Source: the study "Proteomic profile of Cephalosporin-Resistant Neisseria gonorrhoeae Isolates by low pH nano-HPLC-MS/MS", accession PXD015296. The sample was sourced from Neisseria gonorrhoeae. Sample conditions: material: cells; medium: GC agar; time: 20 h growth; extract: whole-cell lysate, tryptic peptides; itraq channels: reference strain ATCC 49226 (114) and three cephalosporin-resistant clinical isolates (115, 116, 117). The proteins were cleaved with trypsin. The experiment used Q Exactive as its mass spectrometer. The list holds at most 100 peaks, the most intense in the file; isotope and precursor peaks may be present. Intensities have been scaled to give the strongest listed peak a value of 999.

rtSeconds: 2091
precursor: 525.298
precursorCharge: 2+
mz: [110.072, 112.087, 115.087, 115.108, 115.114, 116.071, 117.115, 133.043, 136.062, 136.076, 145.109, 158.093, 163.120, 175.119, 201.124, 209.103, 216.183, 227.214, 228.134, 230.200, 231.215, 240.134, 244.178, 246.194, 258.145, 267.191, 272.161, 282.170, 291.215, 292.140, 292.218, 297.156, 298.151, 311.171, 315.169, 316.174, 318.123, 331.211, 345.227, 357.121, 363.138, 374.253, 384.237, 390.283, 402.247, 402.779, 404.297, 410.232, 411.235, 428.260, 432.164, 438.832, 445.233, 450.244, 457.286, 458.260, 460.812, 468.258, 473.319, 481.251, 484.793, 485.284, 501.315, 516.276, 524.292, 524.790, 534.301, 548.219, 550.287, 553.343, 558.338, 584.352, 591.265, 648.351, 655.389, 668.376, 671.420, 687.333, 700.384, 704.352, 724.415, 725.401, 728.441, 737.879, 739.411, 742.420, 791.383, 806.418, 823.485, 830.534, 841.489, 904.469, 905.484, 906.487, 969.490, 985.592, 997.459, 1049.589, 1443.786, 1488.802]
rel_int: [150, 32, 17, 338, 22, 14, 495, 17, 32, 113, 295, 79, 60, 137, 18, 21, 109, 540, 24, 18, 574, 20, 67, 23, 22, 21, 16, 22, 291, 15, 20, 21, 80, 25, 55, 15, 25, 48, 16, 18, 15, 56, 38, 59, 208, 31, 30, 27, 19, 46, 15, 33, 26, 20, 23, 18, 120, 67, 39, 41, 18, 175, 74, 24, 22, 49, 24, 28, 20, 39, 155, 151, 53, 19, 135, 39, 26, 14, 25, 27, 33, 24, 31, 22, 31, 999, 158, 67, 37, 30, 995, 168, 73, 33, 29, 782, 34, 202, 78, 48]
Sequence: (+144.10)-VSAVGLGM(+15.99)R (fairly high)
Modifications: an iTRAQ 4-plex tag on the N-terminus and oxidation on M8
Elemental formula: C41[13C]3H80N13[15N]O13S
Explained intensity: 41%
Explained peaks: 112.087 = imm(R-NH3), 115.108 = reporter, 115.114 = reporter, 117.115 = reporter, 145.109 = whole tag, 158.093 = y1-NH3, 175.119 = y1, 216.183 = a1, 244.178 = b1, 331.211 = b2, 374.253 = a3, 384.237 = b3-H2O, 402.247 = b3, 428.260 = y4-CH4SO, 473.319 = a4, 485.284 = y5-CH4SO, 501.315 = b4, 558.338 = b5, 584.352 = y6-CH4SO, 648.351 = y6, 655.389 = y7-CH4SO, 671.420 = b6, 728.441 = b7, 742.420 = y8-CH4SO, 806.418 = y8, 1049.589 = parent